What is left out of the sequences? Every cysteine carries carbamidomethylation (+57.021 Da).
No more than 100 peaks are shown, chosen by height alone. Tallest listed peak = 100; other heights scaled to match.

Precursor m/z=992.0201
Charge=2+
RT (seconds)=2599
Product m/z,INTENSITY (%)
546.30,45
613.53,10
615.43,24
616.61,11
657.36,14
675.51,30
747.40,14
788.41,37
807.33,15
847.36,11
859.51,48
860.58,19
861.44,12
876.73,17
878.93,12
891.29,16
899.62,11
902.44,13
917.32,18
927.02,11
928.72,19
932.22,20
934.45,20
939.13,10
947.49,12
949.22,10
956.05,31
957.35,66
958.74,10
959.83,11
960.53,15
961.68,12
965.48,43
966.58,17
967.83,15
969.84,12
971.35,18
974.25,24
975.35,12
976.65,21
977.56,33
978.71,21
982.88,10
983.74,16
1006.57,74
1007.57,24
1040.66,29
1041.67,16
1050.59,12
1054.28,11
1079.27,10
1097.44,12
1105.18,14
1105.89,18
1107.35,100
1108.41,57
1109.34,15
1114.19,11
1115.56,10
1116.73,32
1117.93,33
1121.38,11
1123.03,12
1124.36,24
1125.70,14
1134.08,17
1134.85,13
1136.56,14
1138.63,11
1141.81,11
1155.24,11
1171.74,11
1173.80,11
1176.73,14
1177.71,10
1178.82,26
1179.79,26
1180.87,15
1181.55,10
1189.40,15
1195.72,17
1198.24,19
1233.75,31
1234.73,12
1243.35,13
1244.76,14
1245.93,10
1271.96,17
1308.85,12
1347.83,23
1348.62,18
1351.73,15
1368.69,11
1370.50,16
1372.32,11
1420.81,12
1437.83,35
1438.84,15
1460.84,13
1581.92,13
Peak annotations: 546.30: y5, 675.51: y6 +E, 788.41: y7 +L, 859.51: y8 +A, 1006.57: y9 +F, 1176.73: y11 +AV, 1233.75: y12 +G, 1347.83: y13 +N, 1460.84: y14 +L, 807.33: b7, 977.56: b9 +AV, 1195.72: b11 +FA, 1437.83: b13 +LE, 1581.92: b15 +GS, 657.36: y6-H2O, 960.53: b9-NH3, 1420.81: b13-NH3, 860.58: y8 isotope, 978.71: b9 isotope, 1007.57: y9 isotope, 1177.71: y11 isotope, 1234.73: y12 isotope, 1438.84: b13 isotope
Likeliest peptide: IFDFLNGAVFALEGSINR (very high)
Modified residues: none
Chemical formula: C92H139N23O26
Error: -0.3 ppm
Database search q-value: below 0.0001
Protein: Cell division protein SepF (sepF, A0AAC9QUH1)
Position in protein: 109-126
Organism: Eubacterium limosum
Neutral mass: 1982.026 Da
Stretches of unproven order: I1-F4, A8-V9, G14-S15, I16-R18

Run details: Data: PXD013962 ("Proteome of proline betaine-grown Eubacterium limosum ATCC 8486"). Biological source: Eubacterium limosum. Sample details: strain: ATCC 8486; material: cells; medium: defined medium with 50 mM proline betaine; treatment: growth substrate proline betaine. The protease used was trypsin. What were the spectra measured on? Orbitrap Fusion. MS2 resolution: low (0.5 m/z tolerance).